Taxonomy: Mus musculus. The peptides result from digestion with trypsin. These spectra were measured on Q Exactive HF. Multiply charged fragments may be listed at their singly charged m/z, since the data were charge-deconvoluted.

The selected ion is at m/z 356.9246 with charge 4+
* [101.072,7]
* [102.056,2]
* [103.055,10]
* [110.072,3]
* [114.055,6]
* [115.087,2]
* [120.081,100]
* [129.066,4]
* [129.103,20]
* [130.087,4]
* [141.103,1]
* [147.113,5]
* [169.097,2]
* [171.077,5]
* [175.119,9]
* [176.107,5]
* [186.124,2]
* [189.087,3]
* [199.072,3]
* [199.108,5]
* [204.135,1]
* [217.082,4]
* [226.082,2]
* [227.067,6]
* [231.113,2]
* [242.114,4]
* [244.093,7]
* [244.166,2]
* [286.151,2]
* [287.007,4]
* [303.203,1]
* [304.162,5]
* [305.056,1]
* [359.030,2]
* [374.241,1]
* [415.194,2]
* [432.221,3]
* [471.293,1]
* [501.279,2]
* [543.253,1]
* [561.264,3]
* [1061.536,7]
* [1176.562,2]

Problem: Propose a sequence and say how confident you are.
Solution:
  FTDTRKDEQER, high, 99%

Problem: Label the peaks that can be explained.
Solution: 175.12 [y1 +R]; 304.16 [y2 +E]; 432.22 [y3 +Q]; 561.26 [y4 +E]; 1061.54 [y8]; 1176.56 [y9 +D]; 286.15 [y2-H2O]; 415.19 [y3-NH3]; 543.25 [y4-H2O]; 231.11 [b2-H2O]; 189.09 [internal TD-CO]; 199.07 [internal TD-H2O]; 217.08 [internal TD]; 501.28 [internal DTRK]; 101.07 [imm(Q)]; 102.06 [imm(E)]; 120.08 [imm(F)]